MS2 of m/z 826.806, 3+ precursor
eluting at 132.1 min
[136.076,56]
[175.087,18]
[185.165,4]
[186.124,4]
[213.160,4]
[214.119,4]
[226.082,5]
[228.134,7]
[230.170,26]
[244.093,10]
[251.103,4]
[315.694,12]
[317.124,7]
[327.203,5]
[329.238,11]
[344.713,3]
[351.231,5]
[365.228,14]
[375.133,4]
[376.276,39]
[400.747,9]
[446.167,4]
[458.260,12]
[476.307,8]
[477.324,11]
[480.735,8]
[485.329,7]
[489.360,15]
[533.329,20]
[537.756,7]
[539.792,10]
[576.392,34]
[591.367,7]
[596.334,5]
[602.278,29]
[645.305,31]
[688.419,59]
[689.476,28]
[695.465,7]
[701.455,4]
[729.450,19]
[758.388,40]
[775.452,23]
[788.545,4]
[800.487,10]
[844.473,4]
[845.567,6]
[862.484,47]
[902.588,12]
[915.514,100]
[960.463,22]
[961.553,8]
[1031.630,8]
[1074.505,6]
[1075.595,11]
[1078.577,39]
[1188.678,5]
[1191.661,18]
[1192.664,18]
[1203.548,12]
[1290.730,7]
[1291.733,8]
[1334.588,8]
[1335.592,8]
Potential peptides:
1. [TMT6plex]-VFGPVADYLVINVSSPNTK[TMT6plex] (confidence 99%)
Mods: a TMT 6/10/11-plex tag on the N-terminus and a TMT 6/10/11-plex tag on K19; Molecular formula: C109[13C]8H186N24[15N]2O32; Cleavages seen: 17 of 18; From protein: Dihydroorotate dehydrogenase (quinone), mitochondrial (Dhod, P32748); Position in protein: 204-222; Taxon: Drosophila melanogaster; Order not shown by the fragments: P4-V5
Explained peaks:
376.276  y1
477.324  y2
591.367  y3
688.419  y4
344.713  y4++
775.452  y5
862.484  y6
961.553  y7
1075.595  y8
1188.678  y9
329.238  b1
476.307  b2
533.329  b3
729.450  b5
800.487  b6
915.514  b7
1078.577  b8
1191.661  b9
1290.730  b10
844.473  y6-H2O
701.455  a5
185.165  internal LV-CO
186.124  internal NV-CO
213.160  internal LV
214.119  internal NV
228.134  internal IN
327.203  internal VIN
136.076  imm(Y)
230.170  tag ion
1192.664  b9 13C
1291.733  b10 13C

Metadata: Sample source (organism): Drosophila melanogaster. Recorded for this sample: run type: fraction series; strain: w1118; material: thorax (skeletal muscle), male; mixed conditions: age 1 week and 8 weeks; fraction: 15. The sample was digested using trypsin. Instrument: Orbitrap Fusion; fragmentation: HCD.